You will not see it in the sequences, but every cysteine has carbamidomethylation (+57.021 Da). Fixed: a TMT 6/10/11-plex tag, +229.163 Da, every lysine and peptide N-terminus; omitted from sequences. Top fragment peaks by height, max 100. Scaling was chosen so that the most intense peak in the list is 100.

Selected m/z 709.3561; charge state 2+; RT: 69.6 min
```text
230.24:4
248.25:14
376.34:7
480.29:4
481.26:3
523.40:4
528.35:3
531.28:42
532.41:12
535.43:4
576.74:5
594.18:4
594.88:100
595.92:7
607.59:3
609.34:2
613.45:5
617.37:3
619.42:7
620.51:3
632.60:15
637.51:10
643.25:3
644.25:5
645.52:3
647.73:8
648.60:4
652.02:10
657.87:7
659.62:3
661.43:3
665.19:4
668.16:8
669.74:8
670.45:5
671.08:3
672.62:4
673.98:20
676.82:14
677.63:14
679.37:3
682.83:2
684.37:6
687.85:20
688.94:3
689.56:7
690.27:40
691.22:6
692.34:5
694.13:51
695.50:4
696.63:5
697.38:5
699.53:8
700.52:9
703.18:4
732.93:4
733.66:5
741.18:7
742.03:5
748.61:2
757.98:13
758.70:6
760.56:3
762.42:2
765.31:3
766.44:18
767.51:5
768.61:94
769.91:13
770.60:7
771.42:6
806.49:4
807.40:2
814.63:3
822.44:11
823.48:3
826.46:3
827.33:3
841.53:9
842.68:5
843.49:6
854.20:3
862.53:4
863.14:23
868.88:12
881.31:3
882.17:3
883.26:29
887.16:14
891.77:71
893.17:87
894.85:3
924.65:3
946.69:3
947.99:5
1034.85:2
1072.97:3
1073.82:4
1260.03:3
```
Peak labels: -
Proposed sequence: unknown

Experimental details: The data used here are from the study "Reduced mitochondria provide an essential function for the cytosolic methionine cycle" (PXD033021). The sample originates from Paratrimastix pyriformis. Experimental condition: material: cells; tmt channels: differential centrifugation subcellular fractions (LOPIT). Enzyme: trypsin. The measurements used Orbitrap Fusion as the mass spectrometer and CID for fragmentation. Fragment m/z values are accurate only to about 0.5.